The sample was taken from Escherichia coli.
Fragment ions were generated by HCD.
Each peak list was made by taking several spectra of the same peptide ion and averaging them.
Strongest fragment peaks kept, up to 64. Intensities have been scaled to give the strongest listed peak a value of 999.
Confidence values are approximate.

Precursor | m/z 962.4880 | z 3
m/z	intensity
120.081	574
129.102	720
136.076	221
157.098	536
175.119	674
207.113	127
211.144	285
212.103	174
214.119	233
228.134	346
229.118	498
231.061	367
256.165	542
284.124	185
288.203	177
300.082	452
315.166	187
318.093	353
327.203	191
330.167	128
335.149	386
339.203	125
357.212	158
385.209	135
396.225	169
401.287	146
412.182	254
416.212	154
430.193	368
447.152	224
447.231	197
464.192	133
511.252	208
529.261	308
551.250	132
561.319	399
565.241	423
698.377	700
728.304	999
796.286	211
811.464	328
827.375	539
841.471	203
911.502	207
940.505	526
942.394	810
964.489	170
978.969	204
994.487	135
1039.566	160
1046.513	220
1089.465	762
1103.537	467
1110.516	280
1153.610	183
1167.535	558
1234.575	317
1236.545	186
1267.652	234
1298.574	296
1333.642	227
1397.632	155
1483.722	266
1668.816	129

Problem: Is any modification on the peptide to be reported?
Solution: Yes, it has oxidation on M14 and carbamidomethylation on C23.

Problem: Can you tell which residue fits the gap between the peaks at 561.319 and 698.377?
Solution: Observed difference: 137.058. Matching residue: histidine (H). Residue mass: 137.059.

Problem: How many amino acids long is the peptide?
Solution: Its length is 26 residues.

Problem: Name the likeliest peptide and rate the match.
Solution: GVVETSLNVGVVTM(ox)TDNNVEIHC(cam)LIR (high)

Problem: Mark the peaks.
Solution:
mz,ion
129.102,a2
157.098,b2
175.119,y1
256.165,b3
288.203,y2
315.166,int(SLN)
327.203,int(LNV)
330.167,int(VET)
357.212,a4
385.209,b4
401.287,y3
416.212,int(TSLN)
447.231,int(VVTM(ox))
561.319,y4
698.377,y5
811.464,y6
940.505,y7
1039.566,y8
1153.610,y9
1234.575,b23-NH3++
1267.652,y10
1483.722,y12

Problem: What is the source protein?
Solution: Cytosol non-specific dipeptidase (pepD, P15288), residues 340 to 365.